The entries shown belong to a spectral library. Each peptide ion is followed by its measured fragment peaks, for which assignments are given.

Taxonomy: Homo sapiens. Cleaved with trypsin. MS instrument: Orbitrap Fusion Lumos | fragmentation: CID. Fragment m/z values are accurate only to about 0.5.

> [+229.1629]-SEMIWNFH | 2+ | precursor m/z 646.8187
-----
230.2 5
284.1 5
285.2 10 (y2-H2O)
289.2 8 (a1)
301.2 16
302.2 9
303.1 21 (y2)
376.3 5
414.2 8
415.3 23
416.3 24
417.2 14 (y3)
418.2 4
438.8 4
446.2 8 (b2)
448.0 4
486.4 4
487.4 5
495.7 6
503.0 5
513.3 6
514.4 21
515.3 50
532.3 4
533.4 7
569.4 19
577.3 14 (b3)
581.6 4
598.7 5
601.6 7
603.2 19 (y4)
611.3 4
614.3 5
615.5 83
624.1 34
625.6 6
628.4 40
629.4 18
630.3 5
631.2 7
632.2 7
634.6 5
635.6 5
638.1 100 (precursor-H2O²⁺)
662.3 5 (a4)
678.3 30
679.3 5
690.4 54 (b4)
691.4 9 (b4+i)
736.4 7
737.4 5
847.5 5 (y6)
861.4 4
876.5 32 (b5)
877.5 6 (b5+i)
893.4 5
990.6 62 (b6)
991.8 13
1004.5 10
1037.4 4
1109.7 8
1135.4 4
1137.6 87 (b7)
1138.6 38 (b7+i)
-----
ID confidence: almost certain, 99%

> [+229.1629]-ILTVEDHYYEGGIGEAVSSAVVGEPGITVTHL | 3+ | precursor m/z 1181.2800
-----
697.3 10
745.3 21
746.7 39 (b10²⁺)
803.6 11
804.3 9
813.4 9
814.7 10
837.5 51 (y8)
838.5 25 (y8+i)
846.5 9
860.7 22 (b13²⁺)
889.0 15 (b14²⁺)
900.5 14 (b6)
953.4 14 (b15²⁺)
954.2 26
966.5 12 (y9)
989.3 58 (b16²⁺)
1023.6 44 (y10)
1024.6 29 (y10+i)
1025.8 8
1037.3 7 (b7)
1038.4 26 (b17²⁺)
1039.4 31
1073.1 15 (b18-H2O²⁺)
1082.4 28 (b18²⁺)
1107.8 15
1116.6 14 (b19-H2O²⁺)
1117.7 8
1122.5 18 (y11)
1123.5 20
1126.2 16
1134.2 12
1137.5 15
1145.1 19
1146.5 9
1149.9 15
1152.0 12 (b20-H2O²⁺)
1152.8 32
1161.6 14 (b20²⁺)
1163.5 9
1164.4 15
1201.6 9 (b21-H2O²⁺)
1210.9 67 (b21²⁺)
1211.7 12
1221.6 9 (y12)
1222.8 8 (y12+i)
1260.5 71 (b22²⁺)
1289.3 23
1292.7 9 (y13)
1339.5 7
1353.8 100
1379.7 10 (y14)
1380.7 7 (y14+i)
1466.7 18 (y15)
1467.7 17 (y15+i)
1487.1 11 (b27²⁺)
1547.2 7
1548.2 18
1549.1 7
1549.8 12 (b11)
1566.9 10
1616.9 9
1617.8 19
1719.6 9
-----
ID confidence: almost certain, 99%

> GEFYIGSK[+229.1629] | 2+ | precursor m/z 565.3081
-----
230.1 3
289.2 3
334.2 8 (b3)
338.7 7
376.2 31 (y1)
398.8 5 (y5²⁺)
422.6 3
433.1 8
434.1 4
435.5 4
444.7 25
458.2 5
463.3 18 (y2)
464.7 6
469.2 10 (a4)
472.2 15 (y6²⁺)
491.7 7
497.1 20 (b4)
498.2 3 (b4+i)
502.3 4 (y3-H2O)
505.1 4
506.2 11
513.3 14
515.8 4
519.1 18
520.2 100 (y3)
521.3 9 (y3+i)
532.2 10
533.3 10
534.5 5
543.2 7
544.2 5
545.4 4
546.4 4
547.3 10
549.9 6
551.1 9
552.2 17
553.2 9
556.4 41 (precursor-H2O²⁺)
559.2 8
575.7 6
582.3 10
592.2 8 (b5-H2O)
603.4 10
604.3 7
605.2 4
609.0 3
610.2 55 (b5)
611.3 7 (b5+i)
633.4 31 (y4)
667.3 15 (b6)
696.6 17
703.4 10
736.2 5 (b7-H2O)
754.2 8 (b7)
755.4 3 (b7+i)
769.4 3
770.1 5
777.8 16
778.7 16
796.4 8 (y5)
827.9 14
863.5 11
-----
ID confidence: almost certain, 99%